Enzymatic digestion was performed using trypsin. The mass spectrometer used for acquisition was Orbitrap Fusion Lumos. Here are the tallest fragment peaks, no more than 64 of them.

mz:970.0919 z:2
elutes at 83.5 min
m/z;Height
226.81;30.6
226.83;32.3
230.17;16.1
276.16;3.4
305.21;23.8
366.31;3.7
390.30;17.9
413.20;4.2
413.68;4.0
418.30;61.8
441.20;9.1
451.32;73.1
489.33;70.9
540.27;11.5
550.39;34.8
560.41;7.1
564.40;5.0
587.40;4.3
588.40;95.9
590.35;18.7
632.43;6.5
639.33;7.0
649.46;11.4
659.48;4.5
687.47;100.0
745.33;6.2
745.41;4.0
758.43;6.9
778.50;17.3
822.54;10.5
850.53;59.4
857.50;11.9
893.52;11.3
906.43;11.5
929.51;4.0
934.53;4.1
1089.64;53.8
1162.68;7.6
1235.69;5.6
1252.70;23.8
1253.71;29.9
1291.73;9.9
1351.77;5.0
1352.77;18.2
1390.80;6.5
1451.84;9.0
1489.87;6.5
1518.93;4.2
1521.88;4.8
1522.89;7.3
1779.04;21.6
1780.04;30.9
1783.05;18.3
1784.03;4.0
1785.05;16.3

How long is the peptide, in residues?
A total of 12 residues.

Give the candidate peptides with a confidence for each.
[TMTpro]-LAVVYPVDEVVK[TMTpro]
Certainty: firm

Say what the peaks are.
intact tag: 305.21
a1: 390.30
b1: 418.30
internal PVDE: 441.20
y1: 451.32
b2: 489.33
internal PVDEV: 540.27
y2: 550.39
a3: 560.41
b3: 588.40
y3-NH3: 632.43
internal PVDEVV: 639.33
y3: 649.46
b4: 687.47
y4: 778.50
a5: 822.54
b5: 850.53
y5: 893.52
y7: 1089.64
y8: 1252.70
y8 iso1: 1253.71
y9: 1351.77
y11: 1521.88
y11 iso1: 1522.89

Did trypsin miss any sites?
No.